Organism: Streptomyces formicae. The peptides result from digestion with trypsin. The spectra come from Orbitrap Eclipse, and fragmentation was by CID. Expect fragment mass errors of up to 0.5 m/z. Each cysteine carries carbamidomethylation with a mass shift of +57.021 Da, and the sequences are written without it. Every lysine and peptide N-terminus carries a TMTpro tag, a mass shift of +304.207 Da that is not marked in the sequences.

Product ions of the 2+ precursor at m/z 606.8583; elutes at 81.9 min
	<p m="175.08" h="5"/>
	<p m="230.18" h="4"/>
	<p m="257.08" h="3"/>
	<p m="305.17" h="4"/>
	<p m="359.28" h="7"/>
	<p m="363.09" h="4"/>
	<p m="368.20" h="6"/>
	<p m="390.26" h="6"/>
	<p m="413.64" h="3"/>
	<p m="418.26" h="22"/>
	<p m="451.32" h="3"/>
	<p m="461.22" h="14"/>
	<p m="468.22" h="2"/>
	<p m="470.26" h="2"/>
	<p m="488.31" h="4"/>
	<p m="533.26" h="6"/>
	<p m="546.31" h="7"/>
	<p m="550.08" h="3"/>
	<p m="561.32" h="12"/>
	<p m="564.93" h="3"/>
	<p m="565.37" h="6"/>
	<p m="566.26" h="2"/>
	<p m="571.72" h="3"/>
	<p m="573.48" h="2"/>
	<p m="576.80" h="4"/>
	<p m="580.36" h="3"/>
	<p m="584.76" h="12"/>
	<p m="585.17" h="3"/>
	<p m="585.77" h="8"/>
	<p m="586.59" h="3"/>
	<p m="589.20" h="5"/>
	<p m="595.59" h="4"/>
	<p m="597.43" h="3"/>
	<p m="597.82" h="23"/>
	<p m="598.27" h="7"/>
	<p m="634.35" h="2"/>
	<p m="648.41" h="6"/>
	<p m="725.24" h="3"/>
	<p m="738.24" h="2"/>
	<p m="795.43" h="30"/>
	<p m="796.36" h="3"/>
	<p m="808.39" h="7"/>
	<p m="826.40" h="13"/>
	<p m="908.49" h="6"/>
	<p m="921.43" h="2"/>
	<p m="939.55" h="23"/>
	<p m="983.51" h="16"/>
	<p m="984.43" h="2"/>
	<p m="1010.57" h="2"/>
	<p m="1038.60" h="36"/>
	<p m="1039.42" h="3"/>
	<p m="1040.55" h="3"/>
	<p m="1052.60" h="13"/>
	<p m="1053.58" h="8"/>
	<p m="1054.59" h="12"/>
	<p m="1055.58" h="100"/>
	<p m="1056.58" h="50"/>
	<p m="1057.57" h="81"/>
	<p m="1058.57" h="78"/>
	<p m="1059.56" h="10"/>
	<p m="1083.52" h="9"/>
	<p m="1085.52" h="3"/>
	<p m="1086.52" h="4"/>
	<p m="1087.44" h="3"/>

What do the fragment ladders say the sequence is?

Precursor: m/z 606.8583; charge: 2+; neutral mass: 1211.702 Da.

y-ion ladder, read starting at the C-terminus, from H2O plus a proton (19.018):
y1 175.08: +156.06 = R
y? 488.31: +313.23 = a gap (residues unknown)
y? 648.41: +160.10 = C(+57.02)
y? 795.43: +147.02 = F
MH+ exceeds the last y ion by 417.28, corresponding to L/I with the terminal +304.21

The b ions, taken from the N-terminus, build up from a proton (1.007):
b1 418.26: +417.25 = L/I with the terminal +304.21
b2 565.37: +147.11 = F
b4 826.40: +261.03 = a gap consistent with C(+57.02) + T, or F + N, or M(+15.99) + N
b5 939.55: +113.15 = L/I
b6 1038.60: +99.05 = V
Interval from the last b ion to the full peptide (MH+ less H2O): 156.10 = R

Given the precursor mass, the b ion at 826.40 and the y ion at 488.31 break bonds that are 100.99 apart: T

The peptide in the match is LFCTLVR, at 1211.702 Da by calculation. Caveat: nothing in these steps tells L from I.

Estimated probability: 99%
Explained peaks: [(175.08, "y1"), (257.08, "y2-NH3"), (390.26, "a1"), (418.26, "b1"), (470.26, "y4-H2O"), (488.31, "y4"), (565.37, "b2"), (566.26, "b2 isotope"), (597.82, "parent-H2O++"), (648.41, "y5"), (795.43, "y6"), (796.36, "y6 isotope"), (808.39, "b4-H2O"), (826.40, "b4"), (921.43, "b5-H2O"), (939.55, "b5"), (1010.57, "a6"), (1038.60, "b6"), (1039.42, "b6 isotope")]